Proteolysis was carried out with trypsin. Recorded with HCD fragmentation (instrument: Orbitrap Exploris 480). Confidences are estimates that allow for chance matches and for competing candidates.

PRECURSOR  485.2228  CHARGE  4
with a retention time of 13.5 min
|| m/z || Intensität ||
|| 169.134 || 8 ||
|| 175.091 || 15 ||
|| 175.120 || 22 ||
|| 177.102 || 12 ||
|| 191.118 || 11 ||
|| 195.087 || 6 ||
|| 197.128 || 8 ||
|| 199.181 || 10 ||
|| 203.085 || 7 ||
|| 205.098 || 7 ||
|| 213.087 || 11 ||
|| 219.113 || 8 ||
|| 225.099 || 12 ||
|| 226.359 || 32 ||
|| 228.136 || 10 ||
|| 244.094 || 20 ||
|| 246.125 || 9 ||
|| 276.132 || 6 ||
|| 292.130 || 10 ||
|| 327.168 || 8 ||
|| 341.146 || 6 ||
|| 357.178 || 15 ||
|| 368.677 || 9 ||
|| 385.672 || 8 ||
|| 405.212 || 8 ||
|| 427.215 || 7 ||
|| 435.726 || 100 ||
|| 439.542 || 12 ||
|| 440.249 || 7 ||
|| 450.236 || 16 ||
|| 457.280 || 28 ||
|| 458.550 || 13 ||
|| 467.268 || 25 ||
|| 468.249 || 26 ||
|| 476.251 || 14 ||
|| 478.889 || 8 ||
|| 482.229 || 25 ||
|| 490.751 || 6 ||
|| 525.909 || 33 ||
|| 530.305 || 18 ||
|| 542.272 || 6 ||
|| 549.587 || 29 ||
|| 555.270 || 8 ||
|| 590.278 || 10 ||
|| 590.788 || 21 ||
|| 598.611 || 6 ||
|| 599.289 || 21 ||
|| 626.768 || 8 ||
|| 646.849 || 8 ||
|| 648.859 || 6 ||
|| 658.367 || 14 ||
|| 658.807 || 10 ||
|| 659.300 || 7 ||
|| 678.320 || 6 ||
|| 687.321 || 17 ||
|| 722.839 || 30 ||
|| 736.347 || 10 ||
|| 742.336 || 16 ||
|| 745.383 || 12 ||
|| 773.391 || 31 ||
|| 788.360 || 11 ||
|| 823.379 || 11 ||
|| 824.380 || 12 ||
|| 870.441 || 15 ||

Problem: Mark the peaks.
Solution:
175.120 → y1
405.212 → y3
542.272 → y4
599.289 → y5
736.347 → y6
368.677 → y6²⁺
246.125 → y6³⁺
823.379 → y7
590.278 → y10²⁺
658.807 → y11²⁺
439.542 → y11³⁺
687.321 → y12²⁺
458.550 → y12³⁺
722.839 → y13²⁺
482.229 → y13³⁺
788.360 → y14²⁺
525.909 → y14³⁺
549.587 → y15³⁺
598.611 → y16³⁺
292.130 → b3
678.320 → y12-H2O²⁺
357.178 → int ENL

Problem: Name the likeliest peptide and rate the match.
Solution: SGFAMAGHENLSHGHTER
Estimated probability: 99%
Looks chimeric with: VPDQGAAGVR, 2+, precursor 485.26. Ions: b2 197.128, y6 530.305, y7 658.367, y8 773.391, y9 870.441